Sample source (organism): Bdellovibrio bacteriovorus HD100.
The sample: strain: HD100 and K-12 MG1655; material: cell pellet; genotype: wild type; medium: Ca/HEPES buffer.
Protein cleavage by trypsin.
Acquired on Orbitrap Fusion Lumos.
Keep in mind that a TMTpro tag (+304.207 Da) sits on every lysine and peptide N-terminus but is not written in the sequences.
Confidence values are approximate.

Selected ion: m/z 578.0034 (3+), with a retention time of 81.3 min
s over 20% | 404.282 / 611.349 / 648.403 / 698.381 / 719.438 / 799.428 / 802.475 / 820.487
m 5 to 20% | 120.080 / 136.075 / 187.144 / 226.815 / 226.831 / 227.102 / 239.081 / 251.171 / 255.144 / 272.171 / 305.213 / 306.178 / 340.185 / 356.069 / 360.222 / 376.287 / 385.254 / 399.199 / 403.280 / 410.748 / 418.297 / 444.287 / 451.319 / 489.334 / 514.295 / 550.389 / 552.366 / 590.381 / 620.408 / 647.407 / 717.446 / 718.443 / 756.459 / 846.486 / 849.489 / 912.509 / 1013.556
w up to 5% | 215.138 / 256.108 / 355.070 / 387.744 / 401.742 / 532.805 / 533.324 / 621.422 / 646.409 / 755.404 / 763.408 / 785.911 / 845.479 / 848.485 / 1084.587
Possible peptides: {"VPFATITSPELPR": 0.99}
Chemical formula: C74[13C]7H131N17[15N]2O22 | Calculated mass: 1730.9892 Da | Mass error: -0.5 ppm | Intensity explained: 67% | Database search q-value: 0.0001 | Neutral mass: 1730.988 Da
Peak assignments:
b1	404.282
y7	799.428
y5	611.349
b3	648.403
b4	719.438
y6	698.381
b5-H2O	802.475
b5	820.487
y3	385.254
y9	1013.556
y5++	306.178
y8	912.509
a1	376.287
y2-NH3	255.144
y2	272.171
immonium F	120.080
cleaved tag	305.213
internal-TI-CO	187.144
y4	514.295
a3	620.408
internal-PE	227.102
internal-PEL	340.185
internal-TI	215.138
y10	1084.587
Probable co-eluting peptide: IDLAMYPAVK, charge 3, m/z 577.01; its peaks: y1 451.319, b2 533.324, y2 550.389, y3 621.422, b3 646.409, b4 717.446, b5 848.485